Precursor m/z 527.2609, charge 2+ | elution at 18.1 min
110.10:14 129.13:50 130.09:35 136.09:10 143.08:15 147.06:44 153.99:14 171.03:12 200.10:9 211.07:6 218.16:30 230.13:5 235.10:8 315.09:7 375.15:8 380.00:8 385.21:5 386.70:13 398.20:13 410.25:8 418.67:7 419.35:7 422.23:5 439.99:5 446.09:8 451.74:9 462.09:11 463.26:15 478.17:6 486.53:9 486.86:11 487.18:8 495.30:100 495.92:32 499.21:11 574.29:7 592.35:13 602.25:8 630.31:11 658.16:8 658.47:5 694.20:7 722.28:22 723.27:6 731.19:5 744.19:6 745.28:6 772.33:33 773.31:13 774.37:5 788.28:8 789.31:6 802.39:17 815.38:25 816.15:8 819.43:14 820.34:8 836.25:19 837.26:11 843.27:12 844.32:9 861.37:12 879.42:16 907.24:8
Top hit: SM(ox)ARPYNAK
Conf.: secure
PTMs: oxidation on M2 | Elemental formula: C44H72N14O14S | Theoretical neutral mass: 1052.5073 Da | Explained intensity: 47% | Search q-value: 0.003 | Source protein: Universal stress protein A (uspA, P0AED2) | Location: 25-33 | Organism: Escherichia coli | Measured neutral mass: 1052.507 Da | Cleavage: one end was not made by the enzyme
Identified fragments: y1-H2O at 129.13 | imm Y at 136.09 | y1 at 147.06 | y2-H2O at 200.10 | y2 at 218.16 | b2 at 235.10 | y3-NH3 at 315.09 | b4 at 462.09 | y4-NH3 at 478.17 | y4 at 495.30 | y5-H2O at 574.29 | y5 at 592.35 | b6 at 722.28 | b6 13C at 723.27 | y7-NH3 at 802.39 | y7 at 819.43 | y7 13C at 820.34 | b7 at 836.25 | b7 13C at 837.26 | a8 at 879.42 | b8 at 907.24

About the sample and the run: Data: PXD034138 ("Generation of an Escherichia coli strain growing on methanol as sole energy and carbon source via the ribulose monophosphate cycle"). The origin of the sample is Escherichia coli. Recorded for this sample: material: cells. Proteins were proteolysed with trypsin. Measurements were performed with Orbitrap Fusion Lumos as the instrument. MS2 resolution: low (0.5 m/z tolerance).